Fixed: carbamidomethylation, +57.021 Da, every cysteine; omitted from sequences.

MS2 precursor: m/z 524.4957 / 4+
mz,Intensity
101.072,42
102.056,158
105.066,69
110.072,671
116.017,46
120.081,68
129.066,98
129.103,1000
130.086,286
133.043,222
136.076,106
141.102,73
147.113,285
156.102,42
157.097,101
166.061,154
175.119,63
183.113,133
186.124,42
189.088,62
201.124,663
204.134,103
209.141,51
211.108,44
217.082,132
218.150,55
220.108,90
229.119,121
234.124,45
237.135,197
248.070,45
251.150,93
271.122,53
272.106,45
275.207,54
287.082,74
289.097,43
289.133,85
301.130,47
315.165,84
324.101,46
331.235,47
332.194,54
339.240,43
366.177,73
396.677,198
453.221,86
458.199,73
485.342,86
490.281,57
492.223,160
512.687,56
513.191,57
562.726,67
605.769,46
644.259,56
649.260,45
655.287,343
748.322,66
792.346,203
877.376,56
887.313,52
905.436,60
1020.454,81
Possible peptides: {"VGSCKSEVEVDIHYCQGK": 0.99}
Mods: only the fixed ones | Chemical formula: C87H139N25O31S2 | Calculated mass: 2093.9510 Da | Share of listed intensity explained: 72% | From protein: von Willebrand factor (VWF, P04275) | Position in protein: 2736-2753 | Measured neutral mass: 2093.954 Da | Stretches of unproven order: V1-G2, S3-V10
Peak labels:
147.113 y1
204.134 y2
332.194 y3
492.223 y4
655.287 y5
792.346 y6
396.677 y6²⁺
905.436 y7
453.221 y7²⁺
1020.454 y8
157.097 b2
130.086 y1-NH3
186.124 y2-H2O
315.165 y3-NH3
129.103 a2
189.088 int SE-CO
201.124 int EV-CO
211.108 int EV-H2O
217.082 int SE
229.119 int EV
248.070 int SC
251.150 int IH
289.097 int CQ
289.133 int CK
301.130 int HY
324.101 int YC
366.177 int DIH
101.072 Imm-Q
102.056 Imm-E
110.072 Imm-H
133.043 Imm-C(cam)
136.076 Imm-Y

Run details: Taxonomy: Homo sapiens. Experimental condition: strain: HUVEC (primary human umbilical vein endothelial cells); material: cell culture supernatant (secretome); treatment: interleukin-1 beta; method: shotgun LC-MS/MS, Q Exactive. The peptides result from digestion with trypsin. These are HCD spectra.